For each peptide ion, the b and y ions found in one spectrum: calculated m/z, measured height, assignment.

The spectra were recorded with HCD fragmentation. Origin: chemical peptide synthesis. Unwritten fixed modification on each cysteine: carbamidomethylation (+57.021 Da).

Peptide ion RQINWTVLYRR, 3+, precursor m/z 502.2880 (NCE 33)
{674.878, 100} <y10 2+>
{175.119, 70} <y1>
{512.294, 68} <b4>
{665.873, 39} <b10 2+>
{607.367, 30} <y4>
{698.373, 29} <b5>
{610.849, 26} <y9 2+>
{799.421, 26} <b6>
{494.283, 24} <y3>
{706.436, 18} <y5>
{898.489, 17} <b7>
{304.187, 12} <y4 2+>
{353.722, 12} <y5 2+>
{398.251, 12} <b3>
{497.285, 12} <y7 2+>
{404.245, 11} <y6 2+>
{554.307, 10} <y8 2+>
{807.484, 9} <y6>
{285.167, 8} <b2>
{247.645, 5} <y3 2+>
{400.214, 5} <b6 2+>
{1011.573, 5} <b8>
{331.220, 4} <y2>
{1174.637, 3} <b9>
{256.651, 2} <b4 2+>
{349.690, 2} <b5 2+>

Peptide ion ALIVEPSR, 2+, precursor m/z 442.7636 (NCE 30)
{587.315, 100} <y5>
{700.399, 63} <y6>
{488.246, 51} <y4>
{359.204, 47} <y3>
{185.128, 41} <b2>
{298.213, 14} <b3>
{175.119, 6} <y1>
{350.703, 3} <y6 2+>

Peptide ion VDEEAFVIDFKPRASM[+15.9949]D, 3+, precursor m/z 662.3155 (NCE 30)
{215.103, 100} <b2>
{692.303, 97} <y6>
{943.435, 68} <y16 2+>
{756.879, 67} <y13 2+>
{885.922, 57} <y15 2+>
{721.361, 52} <y12 2+>
{1082.494, 51} <y9>
{821.401, 47} <y14 2+>
{1195.578, 46} <y10>
{647.827, 42} <y11 2+>
{598.292, 38} <y10 2+>
{967.467, 35} <y8>
{820.398, 28} <y7>
{344.145, 24} <b3>
{691.293, 21} <b6>
{134.045, 18} <y1>
{1294.646, 18} <y11>
{484.237, 14} <y8 2+>
{541.750, 14} <y9 2+>
{473.188, 6} <b4>
{544.225, 6} <b5>
{1441.714, 6} <y12>
{281.080, 2} <y2>

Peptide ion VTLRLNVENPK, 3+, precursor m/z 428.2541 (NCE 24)
{592.343, 100} <y10 2+>
{541.819, 61} <y9 2+>
{244.166, 6} <y2>
{201.123, 5} <b2>
{485.277, 3} <y8 2+>
{358.208, 2} <y3>
{487.251, 2} <y4>
{586.320, 1} <y5>
{697.436, 1} <b6>

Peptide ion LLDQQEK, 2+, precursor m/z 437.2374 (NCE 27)
{647.299, 100} <y5>
{760.384, 44} <y6>
{227.175, 19} <b2>
{147.113, 14} <y1>
{532.273, 10} <y4>
{404.214, 5} <y3>
{276.155, 4} <y2>
{342.202, 2} <b3>
{380.695, 2} <y6 2+>

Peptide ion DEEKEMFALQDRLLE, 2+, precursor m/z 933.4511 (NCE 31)
{1104.605, 100} <y9>
{957.536, 96} <y8>
{1235.645, 95} <y10>
{1364.688, 86} <y11>
{631.257, 67} <b5>
{886.499, 56} <y7>
{773.415, 50} <y6>
{245.077, 47} <b2>
{746.895, 45} <y12 2+>
{530.330, 34} <y4>
{374.119, 32} <b3>
{762.297, 32} <b6>
{811.416, 27} <y13 2+>
{859.925, 27} <b14 2+>
{645.357, 26} <y5>
{803.383, 25} <b13 2+>
{502.214, 15} <b4>
{909.366, 15} <b7>
{875.938, 12} <y14 2+>
{1492.783, 11} <y12>
{980.403, 10} <b8>
{1093.487, 7} <b9>
{261.145, 5} <y2>
{1336.573, 5} <b11>
{148.060, 3} <y1>
{1221.546, 3} <b10>